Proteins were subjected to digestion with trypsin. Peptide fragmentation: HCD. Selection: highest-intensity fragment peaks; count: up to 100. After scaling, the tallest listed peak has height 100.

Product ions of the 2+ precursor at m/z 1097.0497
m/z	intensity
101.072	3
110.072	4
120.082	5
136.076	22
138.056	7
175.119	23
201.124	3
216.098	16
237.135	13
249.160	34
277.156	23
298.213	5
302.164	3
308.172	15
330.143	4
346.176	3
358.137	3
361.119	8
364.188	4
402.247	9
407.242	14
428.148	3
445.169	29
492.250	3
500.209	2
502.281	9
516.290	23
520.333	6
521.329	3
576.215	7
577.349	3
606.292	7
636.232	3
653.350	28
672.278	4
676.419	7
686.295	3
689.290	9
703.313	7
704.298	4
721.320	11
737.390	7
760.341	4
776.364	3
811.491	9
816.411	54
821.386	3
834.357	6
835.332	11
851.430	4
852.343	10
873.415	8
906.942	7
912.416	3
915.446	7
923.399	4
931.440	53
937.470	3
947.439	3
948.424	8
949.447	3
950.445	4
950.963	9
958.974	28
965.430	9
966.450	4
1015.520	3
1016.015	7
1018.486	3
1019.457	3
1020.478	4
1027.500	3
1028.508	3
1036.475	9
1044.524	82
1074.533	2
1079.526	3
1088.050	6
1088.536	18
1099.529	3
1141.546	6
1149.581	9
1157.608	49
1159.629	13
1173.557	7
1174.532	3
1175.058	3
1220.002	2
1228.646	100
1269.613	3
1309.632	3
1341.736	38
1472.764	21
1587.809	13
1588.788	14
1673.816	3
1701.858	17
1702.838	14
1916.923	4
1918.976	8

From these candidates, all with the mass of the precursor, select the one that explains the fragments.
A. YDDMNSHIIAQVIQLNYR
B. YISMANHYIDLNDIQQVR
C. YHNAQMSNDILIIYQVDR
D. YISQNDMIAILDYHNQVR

D (YISQNDMIAILDYHNQVR). Matched b and y fragment ions: 2 for A, 8 for B, 2 for C and 27 for D.

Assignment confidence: 0.99
Identified fragments: Q immonium 101.072 | H immonium 110.072 | Y immonium 136.076 | y1 175.119 | internal-IS 201.124 | internal-SQ 216.098 | a2 249.160 | b2 277.156 | internal-IAI 298.213 | internal-SQN 330.143 | b3-H2O 346.176 | internal-QND 358.137 | internal-NDM 361.119 | b3 364.188 | y3 402.247 | internal-SQND 445.169 | b4 492.250 | y4 516.290 | b5 606.292 | y5 653.350 | b6-H2O 703.313 | b6-NH3 704.298 | b6 721.320 | y6 816.411 | b7-H2O 834.357 | b7-NH3 835.332 | y14++ 851.430 | b7 852.343 | y15-NH3++ 906.942 | y15++ 915.446 | y7 931.440 | b8-H2O 947.439 | b8-NH3 948.424 | y16-NH3++ 950.445 | y16++ 958.974 | b8 965.430 | y17++ 1015.520 | y17++ isotope 1016.015 | b9-H2O 1018.486 | b9-NH3 1019.457 | y8-NH3 1027.500 | y8-NH3 isotope 1028.508 | b9 1036.475 | y8 1044.524 | precursor-H2O++ 1088.050 | precursor-NH3++ 1088.536 | b10 1149.581 | y9 1157.608 | y10 1228.646 | y11 1341.736 | y12 1472.764 | y13 1587.809 | y14 1701.858 | y16 1916.923